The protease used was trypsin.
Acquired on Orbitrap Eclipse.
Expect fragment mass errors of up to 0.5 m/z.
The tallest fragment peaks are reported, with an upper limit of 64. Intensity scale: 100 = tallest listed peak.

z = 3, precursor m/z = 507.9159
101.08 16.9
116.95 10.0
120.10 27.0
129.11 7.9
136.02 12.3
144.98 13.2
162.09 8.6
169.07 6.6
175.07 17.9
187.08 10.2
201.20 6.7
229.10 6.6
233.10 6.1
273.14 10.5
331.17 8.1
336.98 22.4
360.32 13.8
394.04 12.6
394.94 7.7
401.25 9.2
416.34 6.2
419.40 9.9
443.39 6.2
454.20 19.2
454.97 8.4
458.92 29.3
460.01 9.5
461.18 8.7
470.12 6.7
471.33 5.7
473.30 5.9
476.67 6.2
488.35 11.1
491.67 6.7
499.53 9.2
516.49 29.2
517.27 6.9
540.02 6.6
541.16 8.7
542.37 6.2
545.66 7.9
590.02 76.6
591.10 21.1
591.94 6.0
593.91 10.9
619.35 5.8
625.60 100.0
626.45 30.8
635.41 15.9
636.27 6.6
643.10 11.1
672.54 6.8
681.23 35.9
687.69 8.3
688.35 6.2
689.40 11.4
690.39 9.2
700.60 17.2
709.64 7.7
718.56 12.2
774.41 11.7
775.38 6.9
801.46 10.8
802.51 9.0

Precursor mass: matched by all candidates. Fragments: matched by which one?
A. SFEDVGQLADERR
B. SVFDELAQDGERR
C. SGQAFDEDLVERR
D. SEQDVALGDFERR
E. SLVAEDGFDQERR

Best fit: C
b and y ions matched to peaks: 4 for A, 6 for B, 14 for C, 3 for D and 6 for E.

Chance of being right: 99%
Peak assignments: 625.60 = y10++; 590.02 = y9++; 458.92 = y7++; 516.49 = y8++; 120.10 = F immonium; 336.98 = y5++; 175.07 = y1+; 144.98 = b2+; 689.40 = y11++; 273.14 = b3+; 331.17 = y2+; 672.54 = y5+